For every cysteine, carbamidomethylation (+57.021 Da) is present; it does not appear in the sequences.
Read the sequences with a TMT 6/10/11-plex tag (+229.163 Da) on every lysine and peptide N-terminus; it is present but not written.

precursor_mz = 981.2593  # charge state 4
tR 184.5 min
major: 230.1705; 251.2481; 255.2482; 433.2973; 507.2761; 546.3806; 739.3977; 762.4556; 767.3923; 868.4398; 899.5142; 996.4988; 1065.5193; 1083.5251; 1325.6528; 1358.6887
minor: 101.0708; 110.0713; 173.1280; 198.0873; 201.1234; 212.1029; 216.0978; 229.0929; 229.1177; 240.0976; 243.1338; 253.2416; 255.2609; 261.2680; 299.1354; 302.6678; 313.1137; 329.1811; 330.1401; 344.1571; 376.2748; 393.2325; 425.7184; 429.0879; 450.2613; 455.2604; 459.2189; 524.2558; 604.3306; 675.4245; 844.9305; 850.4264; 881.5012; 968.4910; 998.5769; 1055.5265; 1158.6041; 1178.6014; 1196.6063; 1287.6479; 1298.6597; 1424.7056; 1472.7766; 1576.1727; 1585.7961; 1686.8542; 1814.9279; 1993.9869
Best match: YNPYTQSIEVLNNTQQLTNLAECVHSELGK
Probability correct: 0.99
PTMs: only the fixed ones | Molecular formula: C165[13C]8H275N43[15N]2O56S | Precursor mass error: +2.5 ppm | Bond coverage: 22 of 29 | Protein match: Phenylalanine-4-hydroxylase (A0A3Q2D4E9) | Neutral mass: 3921.008 Da
What each peak is: y1 = 376.2748 | y2 = 433.2973 | y3 = 546.3806 | y4 = 675.4245 | y5 = 762.4556 | y6 = 899.5142 | y6^2 = 450.2613 | y7 = 998.5769 | y8 = 1158.6041 | y9 = 1287.6479 | y10 = 1358.6887 | y12 = 1585.7961 | y13 = 1686.8542 | b1 = 393.2325 | b2 = 507.2761 | b3 = 604.3306 | b4 = 767.3923 | b5 = 868.4398 | b6 = 996.4988 | b7 = 1083.5251 | b8 = 1196.6063 | b9 = 1325.6528 | b10 = 1424.7056 | y6-18 = 881.5012 | b5-18 = 850.4264 | b7-18 = 1065.5193 | b8-18 = 1178.6014 | a4 = 739.3977 | a7 = 1055.5265 | internal-SI-28 = 173.1280 | internal-QS-18 = 198.0873 | internal-SI = 201.1234 | internal-NP = 212.1029 | internal-QS = 216.0978 | internal-NN = 229.0929 | internal-EV = 229.1177 | internal-IE = 243.1338 | internal-QSI = 329.1811 | internal-NNT = 330.1401 | internal-NTQ = 344.1571 | Q immonium = 101.0708 | H immonium = 110.0713 | tag ion = 230.1705

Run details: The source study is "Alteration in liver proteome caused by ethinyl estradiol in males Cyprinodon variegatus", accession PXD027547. Sample origin: Cyprinodon variegatus. Recorded for this sample: run type: fraction series; material: liver; sex: male; TMT mix: 5 ethinyl estradiol 100 ng/L pools and 5 solvent control (DMSO) pools; time: 7 days exposure. Digest: trypsin. The measurements were made on LTQ Orbitrap Elite.